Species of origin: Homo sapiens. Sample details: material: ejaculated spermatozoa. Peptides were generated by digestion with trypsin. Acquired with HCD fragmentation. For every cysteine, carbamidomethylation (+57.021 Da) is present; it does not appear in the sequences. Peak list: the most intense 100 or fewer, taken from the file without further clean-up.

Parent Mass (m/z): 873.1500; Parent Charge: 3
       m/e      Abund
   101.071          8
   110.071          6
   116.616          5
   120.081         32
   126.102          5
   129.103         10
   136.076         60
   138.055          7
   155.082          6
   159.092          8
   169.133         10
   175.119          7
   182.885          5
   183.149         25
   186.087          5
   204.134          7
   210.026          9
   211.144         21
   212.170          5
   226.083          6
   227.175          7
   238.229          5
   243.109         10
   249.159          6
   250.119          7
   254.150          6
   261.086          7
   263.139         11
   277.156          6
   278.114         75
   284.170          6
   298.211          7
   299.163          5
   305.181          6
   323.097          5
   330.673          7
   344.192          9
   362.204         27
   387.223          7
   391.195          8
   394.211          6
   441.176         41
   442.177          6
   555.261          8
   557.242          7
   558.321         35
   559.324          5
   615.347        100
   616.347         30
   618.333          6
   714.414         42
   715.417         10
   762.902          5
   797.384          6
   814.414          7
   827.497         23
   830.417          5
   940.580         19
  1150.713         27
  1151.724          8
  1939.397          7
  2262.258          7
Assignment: YNYLVSSLVANQNPILLVGPVGTGK at M+1 - 70%; else YNYLVSSLVAN[Deamidated]QNPILLVGPVGTGK - 10%; else YNYLVSSLVANQN[Deamidated]PILLVGPVGTGK - 5%; else YNYLVSSLVANQ[Deamidated]NPILLVGPVGTGK - 5%
Taxon: Homo sapiens
Measured neutral mass: 2616.428 Da (M+1 peak)
Peak labels for the leading candidate:
615.347	y7
278.114	b2
136.076	immonium Y
714.414	y8
441.176	b3
558.321	y6
616.347	y7 isotope
362.204	y4
1150.713	y12
183.149	int. PI-CO
827.497	y9
211.144	int. PI
940.580	y10
715.417	y8 isotope
243.109	int. NQ
129.103	y1-H2O
344.192	y4-H2O
101.071	immonium Q
391.195	int. NYL
1151.724	y12 isotope
250.119	a2
261.086	b2-NH3
204.134	y2
387.223	int. LVSS
227.175	int. IL
277.156	int. YL
442.177	b3 isotope
249.159	int. YL-CO
305.181	y3
155.082	int. GP
254.150	int. VGP
186.087	int. AN
559.324	y6 isotope